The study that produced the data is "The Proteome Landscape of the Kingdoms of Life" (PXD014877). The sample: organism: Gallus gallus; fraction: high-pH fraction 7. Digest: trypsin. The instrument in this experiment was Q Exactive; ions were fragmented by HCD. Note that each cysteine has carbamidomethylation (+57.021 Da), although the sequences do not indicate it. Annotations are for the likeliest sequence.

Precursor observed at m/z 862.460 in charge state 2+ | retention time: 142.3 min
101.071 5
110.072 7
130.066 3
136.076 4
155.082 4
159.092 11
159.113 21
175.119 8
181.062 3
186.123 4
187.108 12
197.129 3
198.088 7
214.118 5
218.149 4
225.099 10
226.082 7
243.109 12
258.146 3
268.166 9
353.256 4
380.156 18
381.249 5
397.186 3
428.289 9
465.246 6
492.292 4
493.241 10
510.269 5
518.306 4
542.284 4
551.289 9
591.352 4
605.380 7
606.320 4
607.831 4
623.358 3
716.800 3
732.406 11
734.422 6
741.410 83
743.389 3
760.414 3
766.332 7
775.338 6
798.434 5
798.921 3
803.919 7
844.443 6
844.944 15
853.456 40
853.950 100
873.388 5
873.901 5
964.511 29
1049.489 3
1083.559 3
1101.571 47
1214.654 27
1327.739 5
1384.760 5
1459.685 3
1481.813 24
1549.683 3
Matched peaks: 853.950 precursor-NH3(2+) | 741.410 y13(2+) | 1101.571 y9 | 853.456 precursor-H2O(2+) | 964.511 y8 | 1214.654 y10 | 1481.813 y13 | 380.156 b4-NH3 | 243.109 b2 | 732.406 y13-H2O(2+) | 493.241 b5-NH3 | 225.099 b2-H2O | 268.166 int. PGL | 551.289 y9(2+) | 175.119 y1 | 605.380 y5 | 226.082 b2-NH3 | 110.072 immonium H | 734.422 y6 | 510.269 b5 | 798.434 y14(2+) | 1327.739 y11 | 101.071 a1 | 381.249 int. PGLL | 1384.760 y12 | 606.320 b6-NH3 | 492.292 y4 | 542.284 y9-H2O(2+) | 607.831 y10(2+) | 155.082 int. PG | 518.306 int. PGLLH | 397.186 b4 | 623.358 b6 | 1083.559 y9-H2O | 760.414 b7 | 743.389 b7-NH3
Peptide call: QNPGLLHTEELGFLR
Conf.: 0.99
Mods: none | Chemical formula: C77H122N22O23 | Intensity explained: 76% | Cleavages seen: 11 of 14 | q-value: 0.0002